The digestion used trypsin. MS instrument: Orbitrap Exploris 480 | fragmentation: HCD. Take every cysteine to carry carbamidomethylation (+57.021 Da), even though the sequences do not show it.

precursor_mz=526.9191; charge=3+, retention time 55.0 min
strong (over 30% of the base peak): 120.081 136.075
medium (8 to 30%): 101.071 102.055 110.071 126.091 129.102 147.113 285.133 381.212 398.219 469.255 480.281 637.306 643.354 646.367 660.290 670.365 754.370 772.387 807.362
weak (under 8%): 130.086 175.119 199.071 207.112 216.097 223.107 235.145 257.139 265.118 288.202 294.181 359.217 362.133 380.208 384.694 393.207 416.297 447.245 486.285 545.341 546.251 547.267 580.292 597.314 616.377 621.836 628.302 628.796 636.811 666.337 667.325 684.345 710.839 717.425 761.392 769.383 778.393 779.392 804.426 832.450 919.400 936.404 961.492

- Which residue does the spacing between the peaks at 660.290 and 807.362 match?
  The separation is 147.072, consistent with phenylalanine (F) at residue mass 147.068.

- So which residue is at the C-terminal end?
  Lysine, i.e. K.

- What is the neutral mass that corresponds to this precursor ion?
  1577.735 Da, found by subtracting 1.00728 from the m/z and multiplying the difference by 3.

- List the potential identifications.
  KSQSDNFEYVSFK (0.99)

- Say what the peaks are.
  101.071 immonium Q | 102.055 immonium E | 120.081 immonium F | 129.102 y1-H2O | 130.086 y1-NH3 | 136.075 immonium Y | 147.113 y1 | 207.112 b4-H2O++ | 216.097 internal-SQ | 265.118 b5-NH3++ | 294.181 y2 | 381.212 y3 | 480.281 y4 | 546.251 b5 | 660.290 b6 | 754.370 y6-H2O | 772.387 y6 | 807.362 b7 | 936.404 b8

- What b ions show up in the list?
  b5, b6, b7 and b8.

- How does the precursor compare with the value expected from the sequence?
  The m/z calculates to 526.9193, so the error is -0.5 ppm.

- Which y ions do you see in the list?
  y1, y2, y3, y4 and y6.